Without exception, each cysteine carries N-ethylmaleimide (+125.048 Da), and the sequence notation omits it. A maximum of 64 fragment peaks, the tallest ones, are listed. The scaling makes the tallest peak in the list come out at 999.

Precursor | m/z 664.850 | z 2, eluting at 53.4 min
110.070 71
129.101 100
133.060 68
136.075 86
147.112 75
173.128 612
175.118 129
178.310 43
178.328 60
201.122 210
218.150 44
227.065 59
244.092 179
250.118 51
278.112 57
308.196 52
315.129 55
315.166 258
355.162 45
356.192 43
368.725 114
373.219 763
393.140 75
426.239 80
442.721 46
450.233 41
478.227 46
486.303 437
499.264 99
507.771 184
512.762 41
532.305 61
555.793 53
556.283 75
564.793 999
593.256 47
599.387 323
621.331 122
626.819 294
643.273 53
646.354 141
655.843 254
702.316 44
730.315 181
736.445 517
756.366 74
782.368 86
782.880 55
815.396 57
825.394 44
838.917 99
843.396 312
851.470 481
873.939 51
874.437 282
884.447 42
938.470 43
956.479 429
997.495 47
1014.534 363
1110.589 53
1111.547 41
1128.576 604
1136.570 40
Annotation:
| m/z | ion |
|---|---|
| 564.793 | y9++ |
| 373.219 | y3+ |
| 173.128 | a2+ |
| 1128.576 | y9+ |
| 736.445 | y6+ |
| 851.470 | y7+ |
| 486.303 | y4+ |
| 956.479 | b8+ |
| 1014.534 | y8+ |
| 599.387 | y5+ |
| 843.396 | b7+ |
| 315.166 | b3+ |
| 655.843 | parent-H2O++ |
| 201.122 | b2+ |
| 507.771 | y8++ |
| 730.315 | b6+ |
| 175.118 | y1+ |
| 621.331 | y10++ |
| 368.725 | y6++ |
| 136.075 | imm. Y |
| 426.239 | y7++ |
| 556.283 | y9-NH3++ |
| 393.140 | int NYN[Deamidated] |
| 110.070 | imm. H |
| 278.112 | int NY |
| 250.118 | int NY-CO |
| 593.256 | b5+ |
| 478.227 | b4+ |
| 702.316 | a6+ |
| 825.394 | b7-H2O+ |
| 938.470 | b8-H2O+ |
| 356.192 | y3-NH3+ |
| 450.233 | a4+ |
| 1111.547 | y9-NH3+ |
| 1136.570 | b10-H2O+ |
Best hit: SINYN[Deamidated]HLLPTR [0.99]
Chemical formula: C59H93N17O18 | Calculated monoisotopic mass: 1327.6884 Da | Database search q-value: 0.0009 | Observed mass: 1327.685 Da | Stretches of unproven order: P9-T10

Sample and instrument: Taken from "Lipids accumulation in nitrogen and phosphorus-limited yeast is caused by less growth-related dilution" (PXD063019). Organisms in this study: Yarrowia lipolytica and Rhodotorula toruloides. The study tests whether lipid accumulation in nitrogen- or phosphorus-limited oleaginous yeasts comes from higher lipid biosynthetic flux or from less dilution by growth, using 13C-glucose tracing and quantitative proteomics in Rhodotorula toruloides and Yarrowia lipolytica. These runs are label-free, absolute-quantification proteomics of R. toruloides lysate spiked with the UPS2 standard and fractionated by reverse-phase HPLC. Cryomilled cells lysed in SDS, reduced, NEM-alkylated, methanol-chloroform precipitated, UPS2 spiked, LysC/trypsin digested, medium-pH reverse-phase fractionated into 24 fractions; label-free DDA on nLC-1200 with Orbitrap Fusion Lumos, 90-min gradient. Sample details: strain: IFO0880; material: cells; method: label-free data-dependent acquisition, Orbitrap Fusion Lumos. Cleaved with trypsin. The experiment used HCD for fragmentation.